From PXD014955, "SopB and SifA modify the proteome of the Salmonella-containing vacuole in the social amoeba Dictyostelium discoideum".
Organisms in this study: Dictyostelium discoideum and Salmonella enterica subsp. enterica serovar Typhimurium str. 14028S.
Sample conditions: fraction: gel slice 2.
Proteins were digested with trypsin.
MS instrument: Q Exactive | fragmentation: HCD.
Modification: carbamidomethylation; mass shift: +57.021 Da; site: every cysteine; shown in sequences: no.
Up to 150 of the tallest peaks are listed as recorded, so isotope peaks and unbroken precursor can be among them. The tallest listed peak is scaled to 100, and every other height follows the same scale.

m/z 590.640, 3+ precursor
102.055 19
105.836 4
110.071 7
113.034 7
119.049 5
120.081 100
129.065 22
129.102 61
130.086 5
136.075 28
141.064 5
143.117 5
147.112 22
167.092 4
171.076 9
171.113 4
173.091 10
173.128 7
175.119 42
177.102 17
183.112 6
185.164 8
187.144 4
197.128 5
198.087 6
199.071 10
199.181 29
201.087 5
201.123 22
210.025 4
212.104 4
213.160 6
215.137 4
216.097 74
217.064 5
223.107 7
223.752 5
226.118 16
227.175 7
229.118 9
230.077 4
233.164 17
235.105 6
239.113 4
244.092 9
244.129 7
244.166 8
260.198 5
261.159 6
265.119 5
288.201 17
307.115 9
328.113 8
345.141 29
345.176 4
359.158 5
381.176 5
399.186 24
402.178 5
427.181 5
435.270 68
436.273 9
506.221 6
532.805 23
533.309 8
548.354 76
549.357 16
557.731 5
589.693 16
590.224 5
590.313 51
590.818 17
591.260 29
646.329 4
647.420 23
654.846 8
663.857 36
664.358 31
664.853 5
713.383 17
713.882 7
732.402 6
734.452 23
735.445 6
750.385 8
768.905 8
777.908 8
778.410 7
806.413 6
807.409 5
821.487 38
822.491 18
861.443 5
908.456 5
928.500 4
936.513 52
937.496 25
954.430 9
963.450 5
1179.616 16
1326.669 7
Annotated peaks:
- imm(E), 102.06
- imm(F), 120.08
- y1, 175.12
- int(VI-CO), 185.16
- b2-H2O, 198.09
- b2-NH3, 199.07
- int(EV-CO), 201.12
- int(VI), 213.16
- b2, 216.10
- int(EV), 229.12
- int(IF-CO), 233.16
- int(NE), 244.09
- int(DK), 244.13
- int(IF), 261.16
- y2, 288.20
- b3-NH3, 328.11
- b3, 345.14
- b4-NH3, 427.18
- y3, 435.27
- y3+i, 436.27
- int(FDKD), 506.22
- y9^2, 532.81
- y9^2+i, 533.31
- y4, 548.35
- y4+i, 549.36
- y5, 647.42
- y11-H2O^2, 654.85
- y11^2, 663.86
- y11^2+i, 664.36
- y12^2, 713.38
- y12^2+i, 713.88
- y6, 734.45
- y13-H2O^2, 768.91
- y13^2, 777.91
- y13^2+i, 778.41
- y7, 821.49
- y7+i, 822.49
- y8, 936.51
- y10, 1179.62
Candidate sequences:
1) TNEVFDKDSSVIFLR - very high, 99%
Molecular formula: C79H124N20O26
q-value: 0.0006
From protein: EGF-like domain-containing protein (DDB_G0270488, Q55E77)
Location: 2088-2102
Species: Dictyostelium discoideum
Measured neutral mass: 1768.898 Da